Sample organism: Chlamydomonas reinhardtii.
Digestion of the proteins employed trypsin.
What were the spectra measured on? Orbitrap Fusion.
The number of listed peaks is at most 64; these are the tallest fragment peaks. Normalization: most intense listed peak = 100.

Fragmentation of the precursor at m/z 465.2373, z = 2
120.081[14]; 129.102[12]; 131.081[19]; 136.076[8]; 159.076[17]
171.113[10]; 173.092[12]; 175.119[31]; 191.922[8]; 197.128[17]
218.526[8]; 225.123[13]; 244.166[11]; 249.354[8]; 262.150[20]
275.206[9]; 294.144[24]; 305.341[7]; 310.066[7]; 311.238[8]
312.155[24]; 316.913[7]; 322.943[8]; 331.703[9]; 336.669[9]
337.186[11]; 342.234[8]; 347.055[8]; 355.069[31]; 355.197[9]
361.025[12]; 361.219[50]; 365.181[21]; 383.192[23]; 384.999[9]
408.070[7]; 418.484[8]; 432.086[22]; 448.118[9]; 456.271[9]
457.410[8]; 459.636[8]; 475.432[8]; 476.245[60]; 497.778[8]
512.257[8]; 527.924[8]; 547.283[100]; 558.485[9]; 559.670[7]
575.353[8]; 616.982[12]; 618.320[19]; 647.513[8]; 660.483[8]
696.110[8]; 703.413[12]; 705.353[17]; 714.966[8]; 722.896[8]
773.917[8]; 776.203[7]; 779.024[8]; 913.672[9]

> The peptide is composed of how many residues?
The peptide has 9 residues.

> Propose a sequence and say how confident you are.
[-17.0265]-QLSAADVSR, almost certain, 99%

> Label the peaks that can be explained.
131.081 SA-CO internal, 159.076 SA internal, 175.119 y1+, 197.128 a2+, 225.123 b2+, 262.150 y2+, 294.144 b3-H2O+, 312.155 b3+, 355.197 a4+, 361.219 y3+, 365.181 b4-H2O+, 383.192 b4+, 476.245 y4+, 547.283 y5+, 618.320 y6+, 705.353 y7+